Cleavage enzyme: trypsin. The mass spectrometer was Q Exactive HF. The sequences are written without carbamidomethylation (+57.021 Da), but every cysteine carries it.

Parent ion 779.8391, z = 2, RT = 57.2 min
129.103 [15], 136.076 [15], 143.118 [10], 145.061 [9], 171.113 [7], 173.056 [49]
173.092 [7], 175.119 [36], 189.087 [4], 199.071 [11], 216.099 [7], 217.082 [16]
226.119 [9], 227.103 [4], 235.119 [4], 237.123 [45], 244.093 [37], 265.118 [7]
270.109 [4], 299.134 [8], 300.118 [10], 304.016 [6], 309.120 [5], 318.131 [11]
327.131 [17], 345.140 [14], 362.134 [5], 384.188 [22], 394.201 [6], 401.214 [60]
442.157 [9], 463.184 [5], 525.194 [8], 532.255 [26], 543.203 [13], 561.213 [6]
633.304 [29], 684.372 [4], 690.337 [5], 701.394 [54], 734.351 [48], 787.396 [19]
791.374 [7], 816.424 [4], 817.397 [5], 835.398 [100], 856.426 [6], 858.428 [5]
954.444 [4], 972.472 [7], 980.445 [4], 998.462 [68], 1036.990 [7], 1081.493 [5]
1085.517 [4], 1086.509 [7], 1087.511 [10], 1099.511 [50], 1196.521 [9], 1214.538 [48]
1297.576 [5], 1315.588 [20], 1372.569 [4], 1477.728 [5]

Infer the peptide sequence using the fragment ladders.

The 2+ precursor ion, m/z 779.8391, has neutral mass 1557.664 Da.

The y series goes from the C-terminus, and its starting value is water plus a proton (19.018):
y1 175.119: +156.101 = R
y3 401.214: +226.095 = a gap that fits E + P (order open)
y4 532.255: +131.041 = M
y5 633.304: +101.049 = T
y6 734.351: +101.047 = T
y7 835.398: +101.047 = T
y8 998.462: +163.064 = Y
y9 1099.511: +101.049 = T
y10 1214.538: +115.027 = D
y11 1315.588: +101.050 = T
Gap from the last y ion to MH+: 243.08 = a gap that fits D + Q, or E + N, or G + W (order open)

b ladder, read from the N-terminal end, beginning with a proton (1.007):
b2 173.056: +172.049 = a gap that fits D + G (order open)
b3 244.093: +71.037 = A
b4 345.140: +101.047 = T
b6 561.213: +216.073 = a gap that fits D + T, or E + S (order open)

That gives <gap 172.049>ATDTYTTTM<gap 226.095>R; these steps do not settle the rest.

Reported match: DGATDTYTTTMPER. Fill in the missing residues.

DG weighs 172.048, for the gap of 172.049.
PE weighs 226.095, for the gap of 226.095.
Peptide mass: 1557.662 Da (calculated).

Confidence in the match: confident, 99%
Fragment ions: immonium Y = 136.076; a2 = 145.061; b2 = 173.056; internal AT = 173.092; y1 = 175.119; internal TD-CO = 189.087; internal TD-H2O = 199.071; a3 = 216.099; internal TD = 217.082; internal PE = 227.103; internal TY-CO = 237.123; b3 = 244.093; internal TY = 265.118; internal TDT-H2O = 300.118; internal TDT = 318.131; b4-H2O = 327.131; b4 = 345.140; y3-NH3 = 384.188; y3 = 401.214; b5-H2O = 442.157; y4 = 532.255; b6-H2O = 543.203; b6 = 561.213; y5 = 633.304; y6 = 734.351; y7 = 835.398; y8-H2O = 980.445; y8 = 998.462; y9-H2O = 1081.493; y9 = 1099.511; y10-H2O = 1196.521; y10 = 1214.538; y11-H2O = 1297.576; y11 = 1315.588